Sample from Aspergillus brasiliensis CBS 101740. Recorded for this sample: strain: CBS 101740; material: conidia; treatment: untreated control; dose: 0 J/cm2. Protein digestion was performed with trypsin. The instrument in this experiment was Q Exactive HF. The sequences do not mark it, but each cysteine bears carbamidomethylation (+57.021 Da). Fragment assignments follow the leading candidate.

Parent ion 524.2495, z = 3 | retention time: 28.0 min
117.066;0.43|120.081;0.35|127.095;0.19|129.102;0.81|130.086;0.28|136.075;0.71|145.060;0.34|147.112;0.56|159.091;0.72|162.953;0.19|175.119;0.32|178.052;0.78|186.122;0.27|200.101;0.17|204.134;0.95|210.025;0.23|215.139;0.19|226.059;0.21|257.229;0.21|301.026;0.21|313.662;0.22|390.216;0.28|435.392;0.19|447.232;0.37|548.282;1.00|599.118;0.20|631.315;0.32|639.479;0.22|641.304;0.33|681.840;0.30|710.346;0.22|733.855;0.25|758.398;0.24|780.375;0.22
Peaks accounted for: 147.112 y1 | 204.134 y2 | 390.216 y3 | 447.232 y4 | 548.282 y5 | 780.375 y7 | 145.060 b2 | 129.102 y1-H2O | 130.086 y1-NH3 | 186.122 y2-H2O | 733.855 y13-NH3++ | 313.662 b6-H2O++ | 117.066 a2 | 215.139 TL internal | 159.091 imm(W)
Peptide matches:
  SGTLREM(ox)TMTGWGK	probable, 90%
  SGTLREMTM(ox)TGWGK	outside chance, 10%
Same sequence; the site is what is uncertain.
Modifications: oxidation on M7; Elemental formula: C65H107N19O22S2; Share of listed intensity explained: 55%; Organism: Aspergillus brasiliensis; Neutral mass: 1569.727 Da